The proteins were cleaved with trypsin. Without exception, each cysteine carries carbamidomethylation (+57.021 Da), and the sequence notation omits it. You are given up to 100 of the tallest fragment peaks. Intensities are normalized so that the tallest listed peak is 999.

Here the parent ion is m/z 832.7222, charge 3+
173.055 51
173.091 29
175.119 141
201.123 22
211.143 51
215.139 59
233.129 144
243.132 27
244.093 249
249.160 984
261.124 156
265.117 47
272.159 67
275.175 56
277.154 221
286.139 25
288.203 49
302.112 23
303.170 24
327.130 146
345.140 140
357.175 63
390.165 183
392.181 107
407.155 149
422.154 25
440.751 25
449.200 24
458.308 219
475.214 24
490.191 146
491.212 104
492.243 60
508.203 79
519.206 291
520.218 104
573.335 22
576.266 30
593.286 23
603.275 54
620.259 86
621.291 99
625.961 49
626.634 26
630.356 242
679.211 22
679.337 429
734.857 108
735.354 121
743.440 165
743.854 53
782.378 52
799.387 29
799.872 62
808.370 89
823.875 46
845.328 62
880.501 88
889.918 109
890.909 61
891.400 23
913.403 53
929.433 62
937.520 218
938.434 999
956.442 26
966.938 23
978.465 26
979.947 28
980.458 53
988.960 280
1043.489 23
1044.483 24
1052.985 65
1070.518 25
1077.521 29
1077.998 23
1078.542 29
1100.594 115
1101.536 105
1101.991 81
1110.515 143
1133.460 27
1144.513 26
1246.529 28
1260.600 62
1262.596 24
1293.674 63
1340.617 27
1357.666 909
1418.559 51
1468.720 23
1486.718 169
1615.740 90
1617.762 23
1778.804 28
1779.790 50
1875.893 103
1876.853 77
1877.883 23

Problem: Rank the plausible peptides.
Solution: YIDGATPYEEPCYGHLGDAVIR - very strong

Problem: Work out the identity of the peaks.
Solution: 175.119: y(1) +R, 288.203: y(2) +I, 458.308: y(4) +AV, 573.335: y(5) +D, 630.356: y(6) +G, 743.440: y(7) +L, 880.501: y(8) +H, 440.751: y(8)++, 937.520: y(9) +G, 1100.594: y(10) +Y, 1260.600: y(11) +C, 1357.666: y(12) +P, 679.337: y(12)++, 1486.718: y(13) +E, 743.854: y(13)++, 1615.740: y(14) +E, 808.370: y(14)++, 1778.804: y(15) +Y, 889.918: y(15)++, 1875.893: y(16) +P, 938.434: y(16)++, 988.960: y(17)++ +T, 1052.985: y(19)++ +GA, 1110.515: y(20)++ +D, 277.154: b(2) +YI, 392.181: b(3) +D, 449.200: b(4) +G, 621.291: b(6) +AT, 1340.617: y(12)-NH3, 1468.720: y(13)-H2O, 734.857: y(13)-H2O++, 735.354: y(13)-NH3++, 799.387: y(14)-H2O++, 799.872: y(14)-NH3++, 929.433: y(16)-H2O++, 979.947: y(17)-H2O++, 980.458: y(17)-NH3++, 1044.483: y(19)-NH3++, 1101.991: y(20)-NH3++, 603.275: b(6)-H2O, 249.160: a(2), 173.055: int(DG), 173.091: int(AT), 233.129: int(PY-CO), 244.093: int(DGA), 261.124: int(PY), 286.139: int(IDG), 345.140: int(DGAT), 357.175: int(IDGA), 390.165: int(PYE), 422.154: int(YEE), 491.212: int(TPYE), 519.206: int(PYEE)

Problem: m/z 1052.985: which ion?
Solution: m/z 1052.985 corresponds to y(19)++, i.e. the last 19 residues (GATPYEEPCYGHLGDAVIR), charge 2+.

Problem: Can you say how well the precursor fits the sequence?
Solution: Compared with the calculated m/z (832.7215), the error amounts to +0.8 ppm.